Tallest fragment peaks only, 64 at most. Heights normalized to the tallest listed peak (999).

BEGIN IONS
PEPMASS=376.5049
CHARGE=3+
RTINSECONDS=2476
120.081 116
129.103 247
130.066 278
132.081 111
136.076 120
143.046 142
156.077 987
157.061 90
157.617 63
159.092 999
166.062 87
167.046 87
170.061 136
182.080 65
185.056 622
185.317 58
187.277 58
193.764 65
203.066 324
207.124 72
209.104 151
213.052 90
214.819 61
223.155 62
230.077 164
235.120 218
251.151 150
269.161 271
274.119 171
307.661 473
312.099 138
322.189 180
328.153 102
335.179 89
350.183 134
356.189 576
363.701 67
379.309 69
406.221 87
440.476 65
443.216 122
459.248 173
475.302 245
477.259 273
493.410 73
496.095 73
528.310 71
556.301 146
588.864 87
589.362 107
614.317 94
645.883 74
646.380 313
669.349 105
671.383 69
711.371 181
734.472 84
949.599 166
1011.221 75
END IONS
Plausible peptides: {"DDWPHAHLH": "99%"}
Modified residues: none | Monoisotopic mass: 1126.4944 Da | Precursor mass error: -1.4 ppm | Explained intensity: 53% | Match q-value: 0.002 | Source protein: Ankyrin repeat domain-containing protein 17 isoform X1 (LOC113496677, A0A7E5VUF2) | Position in protein: 2490-2498 | Species: Trichoplusia ni | Observed mass: 1126.493 Da | Termini: one end was not made by the enzyme | Residues the ladder does not order: D1-W3
Interpreted peaks: y1 at 156.08, imm. W at 159.09, a2 at 203.07, int(PH-CO) at 207.12, int(HA) at 209.10, b2-H2O at 213.05, int(PH) at 235.12, y2-H2O at 251.15, y2 at 269.16, y5^2 at 307.66, int(AHL) at 322.19, y6^2 at 356.19, y3 at 406.22, int(PHAH) at 443.22, y4-H2O at 459.25, y4 at 477.26, int(PHAHL) at 556.30, y5 at 614.32, y6 at 711.37

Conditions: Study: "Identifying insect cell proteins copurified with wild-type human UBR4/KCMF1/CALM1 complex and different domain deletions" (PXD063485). The sample was prepared from Trichoplusia ni. Sample conditions: strain: High Five cells; material: purified recombinant human UBR4/KCMF1/CALM1 complex with copurified insect proteins; extract: HisTrap affinity and size-exclusion purification. Proteins were cut into peptides with Asp-N. Mass spectrometer: Orbitrap Exploris 480. Fragmentation method: HCD.